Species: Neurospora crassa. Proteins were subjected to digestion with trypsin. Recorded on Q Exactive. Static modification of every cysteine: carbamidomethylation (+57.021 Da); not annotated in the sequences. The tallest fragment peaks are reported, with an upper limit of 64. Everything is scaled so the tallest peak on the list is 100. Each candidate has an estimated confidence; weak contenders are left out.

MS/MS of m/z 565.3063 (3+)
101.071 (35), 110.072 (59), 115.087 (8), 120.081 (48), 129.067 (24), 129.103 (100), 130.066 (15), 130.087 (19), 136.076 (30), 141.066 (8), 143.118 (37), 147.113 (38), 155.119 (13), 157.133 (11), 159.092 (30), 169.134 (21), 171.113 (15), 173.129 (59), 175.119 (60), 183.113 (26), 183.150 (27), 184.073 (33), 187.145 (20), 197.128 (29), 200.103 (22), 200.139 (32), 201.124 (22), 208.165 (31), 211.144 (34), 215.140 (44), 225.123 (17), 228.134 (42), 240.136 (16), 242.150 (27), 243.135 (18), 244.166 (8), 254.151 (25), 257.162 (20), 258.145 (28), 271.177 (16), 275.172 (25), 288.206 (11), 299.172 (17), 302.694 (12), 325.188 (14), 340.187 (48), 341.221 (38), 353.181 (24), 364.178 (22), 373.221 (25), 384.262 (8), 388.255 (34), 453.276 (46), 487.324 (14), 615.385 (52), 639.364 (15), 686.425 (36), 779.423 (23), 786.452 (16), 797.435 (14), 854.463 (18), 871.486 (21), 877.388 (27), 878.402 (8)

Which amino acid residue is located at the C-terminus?
Lysine (K).

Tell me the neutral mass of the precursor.
M = (m/z − 1.00728) × 3 = 1692.897 Da.

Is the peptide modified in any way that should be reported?
Yes, the peptide carries phosphorylation on S3.

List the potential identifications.
KAS[Phospho]IAWGTLAGAVLQK [98%]

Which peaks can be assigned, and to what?
  101.071 imm Q
  129.103 y1-H2O
  130.087 y1-NH3
  147.113 y1
  159.092 imm W
  183.113 b2-NH3
  184.073 b3²⁺
  200.103 internal-AGA
  200.139 b2
  228.134 internal-GAV
  242.150 internal-LAG
  244.166 y4²⁺
  257.162 y2-H2O
  258.145 y2-NH3
  275.172 y2
  299.172 internal-AGAV
  341.221 internal-VLQ
  388.255 y3
  487.324 y4
  615.385 y6
  639.364 b6-H3PO4
  686.425 y7
  797.435 b8-H3PO4